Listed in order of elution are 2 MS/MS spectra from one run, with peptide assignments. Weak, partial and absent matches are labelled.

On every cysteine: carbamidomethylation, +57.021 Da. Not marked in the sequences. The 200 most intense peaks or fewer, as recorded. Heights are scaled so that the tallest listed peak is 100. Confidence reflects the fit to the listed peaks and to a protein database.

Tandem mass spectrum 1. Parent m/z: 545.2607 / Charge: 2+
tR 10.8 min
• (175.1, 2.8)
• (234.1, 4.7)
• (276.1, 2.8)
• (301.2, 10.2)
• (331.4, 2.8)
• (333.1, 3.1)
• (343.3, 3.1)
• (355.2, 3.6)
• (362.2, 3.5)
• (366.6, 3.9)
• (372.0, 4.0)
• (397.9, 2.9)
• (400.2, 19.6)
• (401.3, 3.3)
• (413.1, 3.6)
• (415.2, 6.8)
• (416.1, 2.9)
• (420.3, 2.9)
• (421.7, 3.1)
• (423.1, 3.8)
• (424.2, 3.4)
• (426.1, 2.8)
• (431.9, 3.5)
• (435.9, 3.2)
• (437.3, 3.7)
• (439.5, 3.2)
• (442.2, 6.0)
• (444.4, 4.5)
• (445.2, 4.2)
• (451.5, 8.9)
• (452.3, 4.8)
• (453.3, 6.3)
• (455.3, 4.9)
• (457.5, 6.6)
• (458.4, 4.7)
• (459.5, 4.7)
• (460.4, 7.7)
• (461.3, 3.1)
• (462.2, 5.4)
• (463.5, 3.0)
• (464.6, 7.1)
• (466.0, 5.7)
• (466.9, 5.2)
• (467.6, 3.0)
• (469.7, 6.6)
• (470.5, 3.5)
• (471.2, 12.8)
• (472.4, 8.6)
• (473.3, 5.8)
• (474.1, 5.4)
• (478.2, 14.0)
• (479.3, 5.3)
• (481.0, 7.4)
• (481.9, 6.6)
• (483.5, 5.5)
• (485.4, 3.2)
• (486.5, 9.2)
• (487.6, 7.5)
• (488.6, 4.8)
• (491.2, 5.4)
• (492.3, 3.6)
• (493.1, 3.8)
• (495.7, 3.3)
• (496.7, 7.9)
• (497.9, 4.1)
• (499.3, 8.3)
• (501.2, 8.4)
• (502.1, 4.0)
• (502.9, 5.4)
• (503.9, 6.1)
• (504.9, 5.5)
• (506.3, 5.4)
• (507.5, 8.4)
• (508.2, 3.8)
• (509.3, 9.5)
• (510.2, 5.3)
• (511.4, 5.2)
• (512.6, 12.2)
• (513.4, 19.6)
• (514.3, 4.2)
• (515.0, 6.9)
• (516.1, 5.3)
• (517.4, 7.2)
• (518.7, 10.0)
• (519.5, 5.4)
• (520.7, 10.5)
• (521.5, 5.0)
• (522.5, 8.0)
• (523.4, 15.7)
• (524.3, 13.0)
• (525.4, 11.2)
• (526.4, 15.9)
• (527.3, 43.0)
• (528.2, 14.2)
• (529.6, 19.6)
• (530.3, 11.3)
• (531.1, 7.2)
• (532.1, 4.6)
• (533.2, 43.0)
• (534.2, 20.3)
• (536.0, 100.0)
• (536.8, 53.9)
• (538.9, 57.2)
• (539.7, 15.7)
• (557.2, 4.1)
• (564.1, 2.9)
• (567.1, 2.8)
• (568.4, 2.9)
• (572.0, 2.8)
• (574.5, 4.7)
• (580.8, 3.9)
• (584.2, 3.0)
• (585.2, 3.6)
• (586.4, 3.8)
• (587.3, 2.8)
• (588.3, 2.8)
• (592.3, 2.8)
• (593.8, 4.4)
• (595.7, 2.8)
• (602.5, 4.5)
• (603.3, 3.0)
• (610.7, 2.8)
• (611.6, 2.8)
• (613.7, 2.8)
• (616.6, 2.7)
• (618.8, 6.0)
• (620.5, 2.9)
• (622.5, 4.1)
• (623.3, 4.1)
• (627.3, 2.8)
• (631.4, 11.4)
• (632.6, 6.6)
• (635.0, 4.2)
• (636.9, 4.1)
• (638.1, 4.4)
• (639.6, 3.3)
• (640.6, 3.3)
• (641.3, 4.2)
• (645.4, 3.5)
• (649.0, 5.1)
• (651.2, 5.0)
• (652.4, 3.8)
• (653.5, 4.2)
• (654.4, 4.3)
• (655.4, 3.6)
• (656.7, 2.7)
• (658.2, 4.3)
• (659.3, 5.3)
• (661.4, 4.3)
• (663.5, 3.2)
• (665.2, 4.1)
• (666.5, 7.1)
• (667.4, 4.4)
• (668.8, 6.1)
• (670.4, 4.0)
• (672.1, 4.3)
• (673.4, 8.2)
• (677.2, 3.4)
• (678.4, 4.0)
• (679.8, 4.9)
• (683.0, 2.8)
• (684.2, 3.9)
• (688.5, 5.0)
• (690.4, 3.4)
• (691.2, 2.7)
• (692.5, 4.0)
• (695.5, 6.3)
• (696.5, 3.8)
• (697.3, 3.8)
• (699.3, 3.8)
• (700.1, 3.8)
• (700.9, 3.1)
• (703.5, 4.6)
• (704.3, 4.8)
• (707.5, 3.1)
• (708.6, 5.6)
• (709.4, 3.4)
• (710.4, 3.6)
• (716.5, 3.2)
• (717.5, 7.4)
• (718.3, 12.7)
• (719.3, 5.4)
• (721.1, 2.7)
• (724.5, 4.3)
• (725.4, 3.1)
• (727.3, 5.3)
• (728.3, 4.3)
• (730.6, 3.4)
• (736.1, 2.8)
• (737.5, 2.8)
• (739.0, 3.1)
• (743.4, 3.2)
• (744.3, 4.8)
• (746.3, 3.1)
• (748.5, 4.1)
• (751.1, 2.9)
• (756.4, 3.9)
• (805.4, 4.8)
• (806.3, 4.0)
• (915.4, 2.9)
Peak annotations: nothing assigned
Match: unassigned

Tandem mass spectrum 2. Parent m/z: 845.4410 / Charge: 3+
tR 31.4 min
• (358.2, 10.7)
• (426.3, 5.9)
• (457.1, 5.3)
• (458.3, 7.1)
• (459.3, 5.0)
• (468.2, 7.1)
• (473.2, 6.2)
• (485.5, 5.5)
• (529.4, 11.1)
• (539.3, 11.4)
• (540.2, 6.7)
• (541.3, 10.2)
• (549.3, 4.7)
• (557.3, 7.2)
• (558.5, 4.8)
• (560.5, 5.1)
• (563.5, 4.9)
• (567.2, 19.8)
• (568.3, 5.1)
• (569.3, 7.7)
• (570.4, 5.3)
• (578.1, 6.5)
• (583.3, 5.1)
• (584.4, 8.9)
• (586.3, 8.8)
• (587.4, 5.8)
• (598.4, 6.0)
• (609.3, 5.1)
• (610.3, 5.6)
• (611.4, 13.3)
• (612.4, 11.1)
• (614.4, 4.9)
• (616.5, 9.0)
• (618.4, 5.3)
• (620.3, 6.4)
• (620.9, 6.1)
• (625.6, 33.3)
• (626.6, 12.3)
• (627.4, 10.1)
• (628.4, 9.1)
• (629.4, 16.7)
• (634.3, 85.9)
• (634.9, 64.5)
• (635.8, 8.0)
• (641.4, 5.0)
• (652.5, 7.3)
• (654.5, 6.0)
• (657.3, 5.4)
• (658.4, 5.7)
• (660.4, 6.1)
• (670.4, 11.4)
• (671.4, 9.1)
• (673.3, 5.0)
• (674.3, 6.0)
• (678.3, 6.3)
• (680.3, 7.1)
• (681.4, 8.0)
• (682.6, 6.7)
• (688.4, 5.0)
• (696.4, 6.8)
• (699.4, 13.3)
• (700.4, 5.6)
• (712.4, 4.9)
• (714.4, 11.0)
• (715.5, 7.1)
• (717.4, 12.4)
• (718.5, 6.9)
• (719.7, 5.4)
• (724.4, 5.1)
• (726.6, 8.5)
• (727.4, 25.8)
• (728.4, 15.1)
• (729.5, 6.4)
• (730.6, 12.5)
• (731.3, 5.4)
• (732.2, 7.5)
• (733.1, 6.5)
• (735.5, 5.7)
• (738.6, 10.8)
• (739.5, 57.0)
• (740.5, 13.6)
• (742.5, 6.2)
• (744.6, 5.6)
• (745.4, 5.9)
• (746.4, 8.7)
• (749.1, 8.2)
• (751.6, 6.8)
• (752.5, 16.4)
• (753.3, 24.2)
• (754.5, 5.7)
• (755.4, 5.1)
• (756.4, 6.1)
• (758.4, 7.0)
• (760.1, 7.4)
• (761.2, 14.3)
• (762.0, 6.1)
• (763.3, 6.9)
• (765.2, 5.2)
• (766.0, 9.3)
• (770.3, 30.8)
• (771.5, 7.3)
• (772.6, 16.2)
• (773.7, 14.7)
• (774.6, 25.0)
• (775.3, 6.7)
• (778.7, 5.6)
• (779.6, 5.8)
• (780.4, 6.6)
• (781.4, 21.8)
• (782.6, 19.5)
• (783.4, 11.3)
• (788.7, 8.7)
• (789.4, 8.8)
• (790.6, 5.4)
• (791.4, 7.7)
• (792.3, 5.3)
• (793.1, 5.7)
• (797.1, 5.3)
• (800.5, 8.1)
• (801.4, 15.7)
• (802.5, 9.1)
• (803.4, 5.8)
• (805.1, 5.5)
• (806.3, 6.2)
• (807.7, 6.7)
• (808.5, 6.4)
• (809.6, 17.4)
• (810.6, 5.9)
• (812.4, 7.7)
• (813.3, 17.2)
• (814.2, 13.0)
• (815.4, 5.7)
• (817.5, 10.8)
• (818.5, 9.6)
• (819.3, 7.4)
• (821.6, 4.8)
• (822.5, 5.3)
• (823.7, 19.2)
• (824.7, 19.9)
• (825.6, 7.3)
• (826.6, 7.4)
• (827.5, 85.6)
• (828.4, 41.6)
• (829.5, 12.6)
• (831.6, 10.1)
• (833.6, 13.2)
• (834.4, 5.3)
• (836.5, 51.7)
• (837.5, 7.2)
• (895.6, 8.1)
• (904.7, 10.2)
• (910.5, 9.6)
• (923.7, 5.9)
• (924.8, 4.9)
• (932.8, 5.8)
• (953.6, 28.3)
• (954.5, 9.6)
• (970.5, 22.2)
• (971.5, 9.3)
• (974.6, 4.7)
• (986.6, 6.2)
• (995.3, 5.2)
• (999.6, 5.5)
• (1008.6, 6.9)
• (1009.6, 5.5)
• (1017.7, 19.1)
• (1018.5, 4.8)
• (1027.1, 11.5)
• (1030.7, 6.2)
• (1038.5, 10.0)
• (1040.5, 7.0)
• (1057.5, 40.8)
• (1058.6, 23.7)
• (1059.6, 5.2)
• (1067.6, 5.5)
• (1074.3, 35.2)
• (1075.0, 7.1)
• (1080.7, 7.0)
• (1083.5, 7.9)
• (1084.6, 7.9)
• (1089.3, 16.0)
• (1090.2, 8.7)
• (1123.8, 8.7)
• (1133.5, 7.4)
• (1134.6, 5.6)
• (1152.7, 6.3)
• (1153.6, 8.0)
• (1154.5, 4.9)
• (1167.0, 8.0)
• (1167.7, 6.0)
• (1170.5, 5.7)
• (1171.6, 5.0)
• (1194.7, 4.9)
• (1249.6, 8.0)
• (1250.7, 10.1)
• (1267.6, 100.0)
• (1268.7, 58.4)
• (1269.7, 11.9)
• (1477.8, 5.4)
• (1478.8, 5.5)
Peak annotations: nothing assigned
Match: unassigned

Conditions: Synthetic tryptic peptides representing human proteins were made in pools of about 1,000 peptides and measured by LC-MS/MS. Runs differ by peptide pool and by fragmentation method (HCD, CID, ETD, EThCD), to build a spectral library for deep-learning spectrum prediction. Sample conditions: run type: standard; material: synthetic tryptic peptide pool. Mass spectrometer Orbitrap Fusion ETD, fragmentation CID. Fragments were measured at unit resolution, so match them within 0.5 m/z. Origin: chemical peptide synthesis.